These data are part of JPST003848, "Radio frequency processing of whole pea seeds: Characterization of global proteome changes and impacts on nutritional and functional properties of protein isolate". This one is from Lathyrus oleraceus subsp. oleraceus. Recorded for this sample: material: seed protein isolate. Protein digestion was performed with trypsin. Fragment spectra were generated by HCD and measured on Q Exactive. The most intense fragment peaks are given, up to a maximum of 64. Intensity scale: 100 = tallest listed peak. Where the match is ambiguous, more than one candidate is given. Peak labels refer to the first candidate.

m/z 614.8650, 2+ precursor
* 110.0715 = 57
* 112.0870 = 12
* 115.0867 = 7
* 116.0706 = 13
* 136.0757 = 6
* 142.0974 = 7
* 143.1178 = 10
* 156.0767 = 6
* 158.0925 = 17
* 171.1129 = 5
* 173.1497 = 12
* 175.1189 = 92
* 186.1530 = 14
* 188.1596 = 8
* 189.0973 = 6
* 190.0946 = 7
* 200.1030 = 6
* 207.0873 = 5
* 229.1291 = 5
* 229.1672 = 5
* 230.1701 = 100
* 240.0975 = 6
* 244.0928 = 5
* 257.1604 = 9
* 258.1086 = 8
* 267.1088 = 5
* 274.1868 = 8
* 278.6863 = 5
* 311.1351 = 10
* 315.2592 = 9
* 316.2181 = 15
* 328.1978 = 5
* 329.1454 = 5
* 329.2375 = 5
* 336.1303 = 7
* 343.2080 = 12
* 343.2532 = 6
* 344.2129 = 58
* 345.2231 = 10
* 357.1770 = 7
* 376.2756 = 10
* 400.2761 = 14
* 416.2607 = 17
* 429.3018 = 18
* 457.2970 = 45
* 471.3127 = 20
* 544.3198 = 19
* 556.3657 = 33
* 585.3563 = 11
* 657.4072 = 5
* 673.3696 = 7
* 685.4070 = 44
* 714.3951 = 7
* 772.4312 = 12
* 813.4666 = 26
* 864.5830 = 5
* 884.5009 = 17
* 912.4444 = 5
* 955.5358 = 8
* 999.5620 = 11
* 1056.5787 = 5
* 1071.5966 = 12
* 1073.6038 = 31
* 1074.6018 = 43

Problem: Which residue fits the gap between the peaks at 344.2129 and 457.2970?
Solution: The spacing comes out at 113.0841. That corresponds to leucine or isoleucine (L/I), residue mass 113.0841.

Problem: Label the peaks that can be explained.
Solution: 175.1189 y(1); 274.1868 y(2); 345.2231 y(3); 416.2607 y(4); 544.3198 y(5); 772.4312 y(7); 344.2129 b(1); 457.2970 b(2); 556.3657 b(3); 685.4070 b(4); 813.4666 b(5); 884.5009 b(6); 955.5358 b(7); 158.0925 y(1)-NH3; 257.1604 y(2)-NH3; 328.1978 y(3)-NH3; 316.2181 a(1); 429.3018 a(2); 143.1178 int(AV-CO); 171.1129 int(AV); 200.1030 int(QA); 240.0975 int(EQ-H2O); 258.1086 int(EQ); 311.1351 int(EQA-H2O); 329.1454 int(EQA); 357.1770 int(VEQ); 112.0870 immonium R-NH3; 230.1701 intact tag

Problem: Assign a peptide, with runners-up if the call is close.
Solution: (tmt)-NIVEQAAVR
Confidence: 0.99

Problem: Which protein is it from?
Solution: 40S ribosomal protein S26 (KIW84_052143, A0A9D5AEU6, Pisum sativum), residues 71 to 79; the same sequence is also encoded elsewhere (other genes: 1).

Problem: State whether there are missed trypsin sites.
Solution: Missed cleavages: none.